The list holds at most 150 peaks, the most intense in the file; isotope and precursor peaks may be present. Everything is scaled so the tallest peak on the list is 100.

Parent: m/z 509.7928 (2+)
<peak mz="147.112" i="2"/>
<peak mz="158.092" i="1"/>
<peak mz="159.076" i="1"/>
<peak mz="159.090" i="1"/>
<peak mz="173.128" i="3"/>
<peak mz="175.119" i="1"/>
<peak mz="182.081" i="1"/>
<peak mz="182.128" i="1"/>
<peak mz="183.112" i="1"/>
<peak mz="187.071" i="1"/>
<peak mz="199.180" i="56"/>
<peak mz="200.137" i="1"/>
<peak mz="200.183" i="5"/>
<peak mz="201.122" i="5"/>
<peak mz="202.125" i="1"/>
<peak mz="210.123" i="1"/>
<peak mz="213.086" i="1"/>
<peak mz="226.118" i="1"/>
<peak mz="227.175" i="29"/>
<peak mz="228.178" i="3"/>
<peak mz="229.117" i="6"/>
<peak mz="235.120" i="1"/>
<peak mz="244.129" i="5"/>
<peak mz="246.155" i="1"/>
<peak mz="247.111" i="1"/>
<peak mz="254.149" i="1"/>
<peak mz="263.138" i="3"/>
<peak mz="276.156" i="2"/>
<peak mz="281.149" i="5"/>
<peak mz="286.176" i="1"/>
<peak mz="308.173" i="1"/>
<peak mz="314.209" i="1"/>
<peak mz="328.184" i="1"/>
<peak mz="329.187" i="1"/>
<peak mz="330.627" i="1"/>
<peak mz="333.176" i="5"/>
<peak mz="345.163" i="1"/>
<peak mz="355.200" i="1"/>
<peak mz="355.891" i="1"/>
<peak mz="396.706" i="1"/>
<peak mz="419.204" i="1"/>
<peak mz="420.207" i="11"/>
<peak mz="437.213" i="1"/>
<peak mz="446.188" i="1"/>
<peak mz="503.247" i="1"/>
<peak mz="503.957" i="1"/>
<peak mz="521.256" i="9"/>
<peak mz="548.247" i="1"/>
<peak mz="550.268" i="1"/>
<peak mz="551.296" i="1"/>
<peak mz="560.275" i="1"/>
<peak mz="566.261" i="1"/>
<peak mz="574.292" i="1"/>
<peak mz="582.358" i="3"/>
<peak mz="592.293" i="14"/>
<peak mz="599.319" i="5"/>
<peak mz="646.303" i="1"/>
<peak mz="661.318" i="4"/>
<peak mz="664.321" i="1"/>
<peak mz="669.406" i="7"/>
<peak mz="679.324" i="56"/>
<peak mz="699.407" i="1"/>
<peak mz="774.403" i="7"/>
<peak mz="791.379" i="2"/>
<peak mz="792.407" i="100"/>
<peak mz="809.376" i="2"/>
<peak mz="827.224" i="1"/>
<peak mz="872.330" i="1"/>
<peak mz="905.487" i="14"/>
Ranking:
#1 LLLSATSGEK (99%)
Modified residues: none
Chemical formula: C44H79N11O16
Precursor mass error: +0.4 ppm
Intensity explained: 82%
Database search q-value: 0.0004
Protein: RNA-binding protein 28 (RBM28, Q9NW13)
Protein positions: 506-515
Residues the ladder does not order: none
Identified fragments: 147.112 is y1, 276.156 is y2, 333.176 is y3, 420.207 is y4, 521.256 is y5, 592.293 is y6, 679.324 is y7, 792.407 is y8, 396.706 is y8++, 905.487 is y9, 227.175 is b2, 503.247 is y5-H2O, 661.318 is y7-H2O, 774.403 is y8-H2O, 199.180 is a2, 159.076 is SA internal, 173.128 is LS-CO internal, 183.112 is LS-H2O internal, 187.071 is GE internal, 201.122 is LS internal, 314.209 is LLS internal, 200.183 is a2 isotope, 202.125 is LS internal isotope, 228.178 is b2 isotope

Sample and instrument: This one is from Homo sapiens. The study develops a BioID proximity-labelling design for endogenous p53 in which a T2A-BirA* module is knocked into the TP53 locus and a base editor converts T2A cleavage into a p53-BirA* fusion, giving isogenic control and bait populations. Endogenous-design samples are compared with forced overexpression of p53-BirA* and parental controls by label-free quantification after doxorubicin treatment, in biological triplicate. Recorded for this sample: strain: HCT116; material: cells; treatment: doxorubicin and biotin; dose: doxorubicin 1 µM; biotin 50 µM; time: 24 h; medium: McCoy's 5A with dialyzed FBS; extract: streptavidin enrichment of biotinylated proteins. The proteins underwent trypsin digestion. MS instrument: Q Exactive. Fragments with a clear isotope pattern were recalculated as singly charged ions.